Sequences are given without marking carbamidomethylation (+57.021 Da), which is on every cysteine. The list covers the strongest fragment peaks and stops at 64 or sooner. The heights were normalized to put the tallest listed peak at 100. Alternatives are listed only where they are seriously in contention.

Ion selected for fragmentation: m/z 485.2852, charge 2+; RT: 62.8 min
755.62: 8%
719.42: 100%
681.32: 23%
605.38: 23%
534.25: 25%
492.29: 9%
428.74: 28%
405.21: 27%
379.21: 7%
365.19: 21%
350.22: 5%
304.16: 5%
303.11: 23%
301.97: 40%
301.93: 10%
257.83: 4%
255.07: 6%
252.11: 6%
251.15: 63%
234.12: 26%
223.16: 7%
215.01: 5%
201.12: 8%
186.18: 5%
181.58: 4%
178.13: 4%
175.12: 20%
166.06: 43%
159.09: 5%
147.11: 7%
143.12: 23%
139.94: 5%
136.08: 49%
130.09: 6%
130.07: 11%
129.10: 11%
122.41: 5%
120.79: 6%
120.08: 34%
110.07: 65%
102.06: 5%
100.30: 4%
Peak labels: y1 +R = 175.12, y3 +FG = 379.21, y4 +I = 492.29, y5 +L = 605.38, y6 +N = 719.42, y7^2+ +H = 428.74, b2 +IH = 251.15, b3 +N = 365.19, a2 = 223.16, int HN = 252.11, immonium H = 110.07, immonium F = 120.08
Candidate peptides:
1) IHNLIFGR | 99%
Mods: none | Chemical formula: C45H72N14O10 | Calculated mass: 968.5556 Da | Share of listed intensity explained: 48% | Cleavages seen: 6 of 7 | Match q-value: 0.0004 | Precursor neutral mass: 968.556 Da | Order not shown by the fragments: F6-G7

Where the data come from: This one is from Arabidopsis thaliana. Digestion of the proteins employed trypsin. Mass spectrometer Q Exactive HF, fragmentation HCD.